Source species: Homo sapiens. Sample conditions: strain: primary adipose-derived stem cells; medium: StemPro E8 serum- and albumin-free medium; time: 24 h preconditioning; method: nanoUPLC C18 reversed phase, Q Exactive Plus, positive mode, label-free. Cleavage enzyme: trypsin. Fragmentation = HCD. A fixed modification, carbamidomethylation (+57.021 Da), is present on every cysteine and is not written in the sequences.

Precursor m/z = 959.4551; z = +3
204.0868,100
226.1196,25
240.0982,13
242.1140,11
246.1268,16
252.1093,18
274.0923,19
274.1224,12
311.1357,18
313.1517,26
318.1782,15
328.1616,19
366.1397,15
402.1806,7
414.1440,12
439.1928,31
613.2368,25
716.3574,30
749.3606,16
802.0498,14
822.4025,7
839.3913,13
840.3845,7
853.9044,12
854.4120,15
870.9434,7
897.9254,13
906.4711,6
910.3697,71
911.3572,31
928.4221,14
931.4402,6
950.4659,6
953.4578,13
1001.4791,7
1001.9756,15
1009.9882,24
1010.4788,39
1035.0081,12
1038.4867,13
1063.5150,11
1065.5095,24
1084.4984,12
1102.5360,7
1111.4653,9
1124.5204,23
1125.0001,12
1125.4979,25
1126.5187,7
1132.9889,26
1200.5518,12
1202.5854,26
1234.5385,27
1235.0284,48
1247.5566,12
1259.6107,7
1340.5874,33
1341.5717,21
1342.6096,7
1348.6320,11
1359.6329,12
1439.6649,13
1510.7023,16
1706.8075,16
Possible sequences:
- [Carbamyl]-QAQQMVQPQSPVAVSQSKPGCYDNGK via the M+1 peak [0.90]
Modifications: carbamylation on the N-terminus
Calculated monoisotopic mass: 2874.3389 Da
Explained intensity: 34%
Cleavages seen: 9 of 25
Protein's organism: Homo sapiens
Fragment annotation:
* 318.1782 = y3+
* 910.3697 = y8+
* 1038.4867 = y9+
* 1125.4979 = y10+
* 1340.5874 = y12+
* 1439.6649 = y13+
* 1510.7023 = y14+
* 1706.8075 = y16+
* 853.9044 = y16++
* 1009.9882 = y19++
* 1001.4791 = y19-NH3++
* 1065.5095 = y20-NH3++
* 613.2368 = b5-NH3+
* 839.3913 = b7-H2O+
* 1348.6320 = b12-NH3+
* 953.4578 = p-NH3+++
* 313.1517 = internal PQS
* 328.1616 = internal AQQ
* 854.4120 = y16++ 13C
* 1001.9756 = y19-NH3++ 13C